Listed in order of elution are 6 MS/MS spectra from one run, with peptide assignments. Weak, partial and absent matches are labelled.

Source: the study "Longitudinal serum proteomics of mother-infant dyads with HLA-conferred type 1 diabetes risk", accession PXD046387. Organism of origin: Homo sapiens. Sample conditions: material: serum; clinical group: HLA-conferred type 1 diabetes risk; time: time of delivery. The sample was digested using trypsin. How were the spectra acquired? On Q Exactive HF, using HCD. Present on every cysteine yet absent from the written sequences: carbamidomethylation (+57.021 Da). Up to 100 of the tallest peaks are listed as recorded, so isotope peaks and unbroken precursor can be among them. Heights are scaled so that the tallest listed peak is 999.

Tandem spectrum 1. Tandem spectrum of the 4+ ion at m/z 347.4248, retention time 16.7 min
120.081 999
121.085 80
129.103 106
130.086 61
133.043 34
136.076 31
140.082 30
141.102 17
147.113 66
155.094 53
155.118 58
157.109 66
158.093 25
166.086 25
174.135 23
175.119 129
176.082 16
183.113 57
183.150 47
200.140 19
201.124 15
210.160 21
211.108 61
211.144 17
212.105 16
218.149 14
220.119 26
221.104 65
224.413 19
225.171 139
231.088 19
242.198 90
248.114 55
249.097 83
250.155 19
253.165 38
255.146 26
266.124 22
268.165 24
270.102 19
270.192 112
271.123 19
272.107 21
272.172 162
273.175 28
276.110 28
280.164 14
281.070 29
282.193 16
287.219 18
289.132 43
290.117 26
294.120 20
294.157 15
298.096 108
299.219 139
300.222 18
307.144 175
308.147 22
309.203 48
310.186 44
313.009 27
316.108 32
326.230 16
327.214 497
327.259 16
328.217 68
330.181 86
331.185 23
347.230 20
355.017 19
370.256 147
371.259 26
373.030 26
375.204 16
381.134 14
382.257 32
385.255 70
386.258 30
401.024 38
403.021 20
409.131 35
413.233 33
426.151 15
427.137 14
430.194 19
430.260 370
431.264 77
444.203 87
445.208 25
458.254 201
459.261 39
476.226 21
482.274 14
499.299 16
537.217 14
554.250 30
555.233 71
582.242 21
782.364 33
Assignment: RLGMFN[Ammonia-loss]IQHCK
Confidence in the match: leaning, 70%
Fragment assignments: 120.08 [immonium F], 327.21 [b3+], 430.26 [a4+], 458.25 [b4+], 307.14 [y2+], 299.22 [a3+], 270.19 [b2+], 298.10 [HC internal], 129.10 [y1-H2O+], 242.20 [a2+], 444.20 [y3+], 121.09 [immonium F 13C], 431.26 [a4+ 13C], 555.23 [y4-NH3+], 328.22 [b3+ 13C], 147.11 [y1+], 130.09 [y1-NH3+], 211.11 [N[Ammonia-loss]I internal], 183.11 [N[Ammonia-loss]I-CO internal], 309.20 [b3-H2O+], 310.19 [b3-NH3+], 289.13 [y2-H2O+], 459.26 [b4+ 13C], 253.17 [b2-NH3+], 133.04 [immonium C(cam)], 782.36 [y6+], 554.25 [y4-H2O+], 290.12 [y2-NH3+], 445.21 [y3+ 13C], 308.15 [y2+ 13C], 266.12 [QH internal], 476.23 [N[Ammonia-loss]IQH internal], 270.10 [HC-CO internal], 300.22 [a3+ 13C], 294.16 [b5-H2O++]

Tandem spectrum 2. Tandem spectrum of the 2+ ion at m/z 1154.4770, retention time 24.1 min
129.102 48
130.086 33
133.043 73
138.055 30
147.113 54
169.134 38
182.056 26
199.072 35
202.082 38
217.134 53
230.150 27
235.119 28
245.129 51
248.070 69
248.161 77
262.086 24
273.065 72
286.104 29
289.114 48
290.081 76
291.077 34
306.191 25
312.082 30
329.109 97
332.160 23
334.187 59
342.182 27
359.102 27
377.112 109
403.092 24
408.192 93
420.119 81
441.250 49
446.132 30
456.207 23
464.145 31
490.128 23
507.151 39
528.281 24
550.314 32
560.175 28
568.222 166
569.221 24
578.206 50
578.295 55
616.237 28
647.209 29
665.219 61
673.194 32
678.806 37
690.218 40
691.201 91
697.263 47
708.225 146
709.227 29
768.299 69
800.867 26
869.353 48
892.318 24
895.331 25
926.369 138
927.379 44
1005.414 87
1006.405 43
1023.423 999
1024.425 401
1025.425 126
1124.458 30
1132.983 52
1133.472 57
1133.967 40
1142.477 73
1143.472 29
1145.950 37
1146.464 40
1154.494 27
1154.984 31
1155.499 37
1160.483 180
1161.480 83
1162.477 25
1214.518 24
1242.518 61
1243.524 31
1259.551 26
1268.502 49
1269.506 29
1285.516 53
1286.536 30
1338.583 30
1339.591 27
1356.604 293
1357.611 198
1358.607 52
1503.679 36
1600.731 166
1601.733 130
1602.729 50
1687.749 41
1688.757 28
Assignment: [Carbamyl]-SCESNSPFPVHPGTAECCTK
Confidence in the match: fairly confident, 85%
Fragment assignments: 1023.42 [y9+], 1024.43 [y9+ 13C], 1356.60 [y12+], 1357.61 [y12+ 13C], 1160.48 [y10+], 568.22 [y4+], 1600.73 [y14+], 708.23 [b6+], 926.37 [y8+], 1601.73 [y14+ 13C], 1025.43 [y9+ 13C2], 377.11 [CES internal], 408.19 [y3+], 691.20 [b6-NH3+], 1005.41 [y9-H2O+], 1161.48 [y10+ 13C], 420.12 [b3+], 248.16 [y2+], 290.08 [CE internal], 133.04 [immonium C(cam)], 1142.48 [y10-H2O+], 273.07 [b2-H2O+], 768.30 [y6+], 1242.52 [y11-NH3+], 334.19 [PVH internal], 147.11 [y1+], 217.13 [PF-CO internal], 1358.61 [y12+ 13C2], 245.13 [PF internal], 1602.73 [y14+ 13C2], 441.25 [PFPV internal], 1268.50 [b11-NH3+], 129.10 [y1-H2O+], 869.35 [y7+], 289.11 [SNS internal], 697.26 [y5+], 927.38 [y8+ 13C], 1687.75 [y15+], 690.22 [b6-H2O+], 507.15 [b4+], 202.08 [SN internal], 678.81 [y12++], 1503.68 [y13+], 291.08 [b2+], 130.09 [y1-NH3+], 1243.52 [y11-NH3+ 13C], 1338.58 [y12-H2O+], 709.23 [b6+ 13C], 1269.51 [b11-NH3+ 13C], 1143.47 [y10-H2O+ 13C], 1688.76 [y15+ 13C], 616.24 [PGTAEC internal], 235.12 [HP internal], 342.18 [PFP internal], 230.15 [y2-H2O+], 1339.59 [y12-H2O+ 13C], 359.10 [CES-H2O internal], 1259.55 [y11+], 800.87 [y14++], 1162.48 [y10+ 13C2], 569.22 [y4+ 13C], 262.09 [CT internal], 332.16 [SPF internal], 456.21 [PGTAE internal]

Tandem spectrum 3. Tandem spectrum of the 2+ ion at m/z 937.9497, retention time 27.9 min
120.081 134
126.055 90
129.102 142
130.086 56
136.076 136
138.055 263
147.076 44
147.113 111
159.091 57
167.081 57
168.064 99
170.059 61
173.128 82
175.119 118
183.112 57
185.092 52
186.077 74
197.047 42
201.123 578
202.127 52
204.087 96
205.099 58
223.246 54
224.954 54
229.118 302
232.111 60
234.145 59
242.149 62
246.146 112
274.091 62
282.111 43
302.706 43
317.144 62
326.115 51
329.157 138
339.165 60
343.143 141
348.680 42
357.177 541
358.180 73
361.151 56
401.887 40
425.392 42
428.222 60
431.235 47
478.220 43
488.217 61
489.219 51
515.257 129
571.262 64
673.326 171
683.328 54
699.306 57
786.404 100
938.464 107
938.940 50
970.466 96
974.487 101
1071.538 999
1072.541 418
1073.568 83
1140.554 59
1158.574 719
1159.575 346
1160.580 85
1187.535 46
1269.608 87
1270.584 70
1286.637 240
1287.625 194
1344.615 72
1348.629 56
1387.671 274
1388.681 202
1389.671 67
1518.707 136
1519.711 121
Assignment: DIQMTQSPSTLSASVGD[Dehydrated]R
Confidence in the match: fairly confident, 85%
Fragment assignments: 1071.54 [y11+], 1158.57 [y12+], 201.12 [a2+], 357.18 [b3+], 1072.54 [y11+ 13C], 1159.58 [y12+ 13C], 229.12 [b2+], 1387.67 [y14+], 1286.64 [y13+], 1388.68 [y14+ 13C], 673.33 [y7+], 343.14 [QMT-H2O internal], 329.16 [y3+], 1518.71 [y15+], 515.26 [y5+], 1519.71 [y15+ 13C], 175.12 [y1+], 974.49 [y10+], 786.40 [y8+], 1269.61 [y13-NH3+], 1160.58 [y12+ 13C2], 358.18 [b3+ 13C], 571.26 [b5-H2O+], 242.15 [IQ internal], 317.14 [TQS internal], 488.22 [b4+], 428.22 [y4+], 339.17 [b3-H2O+], 1140.55 [y12-H2O+], 167.08 [SP-H2O internal], 699.31 [b6-H2O+], 361.15 [QMT internal], 185.09 [SP internal], 202.13 [a2+ 13C]

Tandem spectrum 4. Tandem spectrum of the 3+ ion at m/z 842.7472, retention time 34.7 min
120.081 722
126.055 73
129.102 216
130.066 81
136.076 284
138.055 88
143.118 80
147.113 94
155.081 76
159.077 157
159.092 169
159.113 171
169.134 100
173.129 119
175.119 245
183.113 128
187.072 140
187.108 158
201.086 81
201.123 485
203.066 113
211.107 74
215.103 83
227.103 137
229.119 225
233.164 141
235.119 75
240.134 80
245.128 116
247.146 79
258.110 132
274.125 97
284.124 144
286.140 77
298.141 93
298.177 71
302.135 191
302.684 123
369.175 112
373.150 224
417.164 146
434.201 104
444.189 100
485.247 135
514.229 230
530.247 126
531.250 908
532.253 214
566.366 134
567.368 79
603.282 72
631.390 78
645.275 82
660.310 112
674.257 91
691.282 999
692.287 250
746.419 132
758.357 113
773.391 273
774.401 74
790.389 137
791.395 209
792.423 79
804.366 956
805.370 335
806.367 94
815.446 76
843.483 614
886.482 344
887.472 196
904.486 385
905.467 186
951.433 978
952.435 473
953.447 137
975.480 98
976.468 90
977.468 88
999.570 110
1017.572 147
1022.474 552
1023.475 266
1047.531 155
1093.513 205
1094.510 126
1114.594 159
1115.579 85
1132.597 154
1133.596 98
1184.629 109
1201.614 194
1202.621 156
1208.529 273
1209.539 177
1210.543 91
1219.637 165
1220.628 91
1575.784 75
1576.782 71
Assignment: EVGTPHGIILDSVDAAFICPGS[Formyl]SR
Confidence in the match: tentative, 50%
Close rivals: EVGTPHGIILDSVDAAFICPGSS[Formyl]R [doubtful, 35%]
Fragment assignments for the first candidate: 691.28 [y6+], 951.43 [y8+], 804.37 [y7+], 531.25 [y5+], 120.08 [immonium F], 1022.47 [y9+], 201.12 [a2+], 952.44 [y8+ 13C], 904.49 [b9+], 886.48 [b9-H2O+], 805.37 [y7+ 13C], 773.39 [b8-H2O+], 1208.53 [y11+], 1023.48 [y9+ 13C], 692.29 [y6+ 13C], 175.12 [y1+], 514.23 [y5-NH3+], 229.12 [b2+], 532.25 [y5+ 13C], 791.40 [b8+], 1093.51 [y10+], 1201.61 [b12-H2O+], 302.14 [DSV internal], 1209.54 [y11+ 13C], 159.11 [SV-CO internal], 1219.64 [b12+], 1114.59 [b11-H2O+], 187.11 [SV internal], 159.08 [GT internal], 1202.62 [b12-H2O+ 13C], 1132.60 [b11+], 1017.57 [b10+], 417.16 [y4-NH3+], 284.12 [DSV-H2O internal], 187.07 [DA internal], 953.45 [y8+ 13C2], 258.11 [DAA internal], 1094.51 [y10+ 13C], 245.13 [y2-NH3+], 203.07 [DS internal], 660.31 [b7-H2O+], 369.18 [b4-H2O+], 999.57 [b10-H2O+], 434.20 [y4+], 1133.60 [b11+ 13C], 806.37 [y7+ 13C2], 1210.54 [y11+ 13C2], 674.26 [y6-NH3+], 215.10 [VD internal], 631.39 [PHGIIL internal], 286.14 [b3+], 155.08 [PG internal], 1575.78 [b16+], 235.12 [PH internal], 211.11 [b2-H2O+], 774.40 [b8-H2O+ 13C], 603.28 [b6-H2O+], 1576.78 [b16+ 13C]

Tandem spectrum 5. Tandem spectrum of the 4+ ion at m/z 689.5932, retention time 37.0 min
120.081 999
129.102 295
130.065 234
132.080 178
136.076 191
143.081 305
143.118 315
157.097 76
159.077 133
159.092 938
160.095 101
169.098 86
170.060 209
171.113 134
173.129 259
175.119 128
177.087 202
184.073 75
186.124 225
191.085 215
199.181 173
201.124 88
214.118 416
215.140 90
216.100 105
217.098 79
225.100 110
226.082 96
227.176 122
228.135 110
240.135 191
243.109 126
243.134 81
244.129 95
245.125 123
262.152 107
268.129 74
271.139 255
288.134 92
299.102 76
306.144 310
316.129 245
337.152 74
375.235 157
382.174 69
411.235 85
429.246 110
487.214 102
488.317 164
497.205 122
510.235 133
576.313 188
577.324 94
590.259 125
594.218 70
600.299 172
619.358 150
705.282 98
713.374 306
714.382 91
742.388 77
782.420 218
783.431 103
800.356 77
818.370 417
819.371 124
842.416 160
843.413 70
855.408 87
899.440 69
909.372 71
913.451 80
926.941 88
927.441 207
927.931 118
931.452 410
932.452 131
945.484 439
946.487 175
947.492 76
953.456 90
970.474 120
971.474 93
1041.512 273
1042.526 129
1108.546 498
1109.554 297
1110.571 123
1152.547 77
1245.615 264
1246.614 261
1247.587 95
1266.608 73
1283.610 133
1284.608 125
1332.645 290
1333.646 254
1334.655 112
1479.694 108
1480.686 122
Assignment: SMGGKEDLIWELLNQAQEHFGKD[Dehydrated]K
Confidence in the match: fairly confident, 90%
Fragment assignments: 120.08 [immonium F], 159.09 [immonium W], 818.37 [b8+], 931.45 [b9+], 713.37 [y6+], 129.10 [y1-H2O+], 1041.51 [y9+], 191.09 [a2+], 576.31 [y5+], 842.42 [y7+], 1283.61 [y11+], 932.45 [b9+ 13C], 590.26 [b6+], 1284.61 [y11+ 13C], 819.37 [b8+ 13C], 970.47 [y8+], 429.25 [y4+], 160.10 [immonium W 13C], 705.28 [b7+], 244.13 [y2+], 971.47 [y8+ 13C], 714.38 [y6+ 13C], 953.46 [y8-NH3+], 411.24 [y4-H2O+], 913.45 [b9-H2O+], 800.36 [b8-H2O+], 1152.55 [y10-NH3+], 843.41 [y7+ 13C]

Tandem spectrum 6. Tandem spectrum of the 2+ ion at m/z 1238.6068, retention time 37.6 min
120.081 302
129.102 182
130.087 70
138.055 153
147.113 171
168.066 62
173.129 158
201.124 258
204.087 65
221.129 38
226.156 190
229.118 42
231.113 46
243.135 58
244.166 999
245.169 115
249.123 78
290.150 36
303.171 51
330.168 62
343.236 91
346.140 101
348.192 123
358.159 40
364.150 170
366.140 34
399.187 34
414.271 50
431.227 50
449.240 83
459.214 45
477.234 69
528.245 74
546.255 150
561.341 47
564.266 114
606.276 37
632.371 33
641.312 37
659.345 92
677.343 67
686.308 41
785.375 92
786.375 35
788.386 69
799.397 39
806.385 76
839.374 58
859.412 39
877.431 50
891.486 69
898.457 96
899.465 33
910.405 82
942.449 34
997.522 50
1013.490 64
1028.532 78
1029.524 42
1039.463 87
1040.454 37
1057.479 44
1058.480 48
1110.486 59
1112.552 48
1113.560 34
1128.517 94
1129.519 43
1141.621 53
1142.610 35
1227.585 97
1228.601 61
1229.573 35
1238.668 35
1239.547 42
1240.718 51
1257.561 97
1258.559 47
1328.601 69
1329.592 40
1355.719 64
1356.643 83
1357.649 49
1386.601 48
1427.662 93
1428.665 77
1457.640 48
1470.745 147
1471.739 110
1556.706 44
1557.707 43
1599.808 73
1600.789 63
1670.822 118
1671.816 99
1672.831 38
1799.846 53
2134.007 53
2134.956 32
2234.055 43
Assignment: SLFTDLEAEN[Deamidated]DVLHCVAFAVPK
Confidence in the match: fairly confident, 95%
Fragment assignments: 244.17 [y2+], 120.08 [immonium F], 201.12 [b2+], 226.16 [y2-H2O+], 129.10 [y1-H2O+], 147.11 [y1+], 364.15 [FTD internal], 173.13 [a2+], 546.26 [b5-H2O+], 1470.75 [y13+], 348.19 [b3+], 1670.82 [y15+], 245.17 [y2+ 13C], 564.27 [b5+], 1471.74 [y13+ 13C], 346.14 [FTD-H2O internal], 1671.82 [y15+ 13C], 659.35 [b6-H2O+], 343.24 [y3+], 449.24 [b4+], 249.12 [FT internal], 1028.53 [y9+], 806.39 [b7+], 1599.81 [y14+], 130.09 [y1-NH3+], 891.49 [y8+], 477.23 [LFTD internal], 788.39 [b7-H2O+], 677.34 [b6+], 1355.72 [y12+], 330.17 [TDL internal], 243.14 [LE internal], 1141.62 [y10+], 2134.01 [b19+], 1799.85 [y16+], 414.27 [y4+], 431.23 [b4-H2O+], 877.43 [b8+], 1058.48 [b19-H2O++], 561.34 [y5+], 231.11 [FT-H2O internal], 229.12 [DL internal], 358.16 [DLE internal], 859.41 [b8-H2O+], 1672.83 [y15+ 13C2], 221.13 [FT-CO internal], 290.15 [AFA internal], 632.37 [y6+]